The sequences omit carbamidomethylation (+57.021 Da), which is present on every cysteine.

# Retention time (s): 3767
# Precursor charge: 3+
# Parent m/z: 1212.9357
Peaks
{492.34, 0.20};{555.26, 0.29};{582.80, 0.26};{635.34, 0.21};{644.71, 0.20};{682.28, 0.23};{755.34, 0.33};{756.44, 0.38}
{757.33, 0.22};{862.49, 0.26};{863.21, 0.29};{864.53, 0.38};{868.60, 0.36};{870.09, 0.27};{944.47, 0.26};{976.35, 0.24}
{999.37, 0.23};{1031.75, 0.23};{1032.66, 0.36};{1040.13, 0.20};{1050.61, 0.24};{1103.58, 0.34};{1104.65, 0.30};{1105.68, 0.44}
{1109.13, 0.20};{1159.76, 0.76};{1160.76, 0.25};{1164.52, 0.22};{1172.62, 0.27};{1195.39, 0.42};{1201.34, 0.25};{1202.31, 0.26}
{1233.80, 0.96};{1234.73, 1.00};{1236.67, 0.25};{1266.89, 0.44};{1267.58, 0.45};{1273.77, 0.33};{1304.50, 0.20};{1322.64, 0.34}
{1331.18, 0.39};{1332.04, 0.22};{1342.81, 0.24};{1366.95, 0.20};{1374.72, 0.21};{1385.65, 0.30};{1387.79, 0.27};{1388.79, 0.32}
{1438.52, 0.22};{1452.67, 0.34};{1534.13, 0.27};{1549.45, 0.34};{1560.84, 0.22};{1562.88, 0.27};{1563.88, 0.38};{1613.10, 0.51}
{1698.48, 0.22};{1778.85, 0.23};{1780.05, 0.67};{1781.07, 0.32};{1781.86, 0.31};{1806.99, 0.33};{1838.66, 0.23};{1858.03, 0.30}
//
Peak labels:
555.26  y5
755.34  y7
868.60  y8
1031.75  y9
1159.76  y11
1273.77  y12
1388.79  y13
1562.88  y15
1778.85  y17
1202.31  y23 2+
1266.89  y24 2+
1387.79  y26 2+
1032.66  y29 3+
862.49  b8
1233.80  b11
1858.03  b17
1267.58  b24 2+
1160.76  y11 M+1
Plausible peptides:
1) KLAEVTGYEIEPADDLIESSSDNGAYITVHSAIK with an M+1 precursor (25%)
2) KLAEVTGYEIEPADDLIESSSDN[+0.9840]GAYITVHSAIK (20%)

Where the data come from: The sample comes from Cutibacterium granulosum DSM 20700. Enzyme used for proteolysis: trypsin. The mass spectrometer used was Orbitrap Fusion Lumos, with CID as the fragmentation method. Fragment m/z values are accurate only to about 0.5.